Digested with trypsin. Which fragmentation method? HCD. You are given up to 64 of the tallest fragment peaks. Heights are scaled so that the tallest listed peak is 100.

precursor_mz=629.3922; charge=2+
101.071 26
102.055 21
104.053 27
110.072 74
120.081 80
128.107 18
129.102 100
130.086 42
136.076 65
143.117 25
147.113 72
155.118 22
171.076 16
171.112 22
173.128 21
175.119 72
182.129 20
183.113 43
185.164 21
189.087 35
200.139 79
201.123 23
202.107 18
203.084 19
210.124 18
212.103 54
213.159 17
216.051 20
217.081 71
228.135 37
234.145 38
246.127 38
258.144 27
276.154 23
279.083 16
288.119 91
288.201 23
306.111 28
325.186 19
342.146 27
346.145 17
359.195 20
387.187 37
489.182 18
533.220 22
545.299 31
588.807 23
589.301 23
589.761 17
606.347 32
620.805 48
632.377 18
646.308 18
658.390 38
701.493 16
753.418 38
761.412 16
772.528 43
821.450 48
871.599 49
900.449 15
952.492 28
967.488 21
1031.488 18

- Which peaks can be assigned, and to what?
  imm. E 102.055, y1-18 129.102, y1-17 130.086, y1 147.113, a2 189.087, b2 217.081, b3 288.119, a4 359.195, b4 387.187, y6 701.493, y7 772.528, y8 871.599

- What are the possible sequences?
  SEAVVAVLLTKK
Confidence in the match: 99%
Next best: none found
Another precursor seems to contribute: QVMM(ox)FSATLSK [z=2] - b2 228.135, y2 234.145, y6 606.347, y7 753.418, y8 900.449, y9 1031.488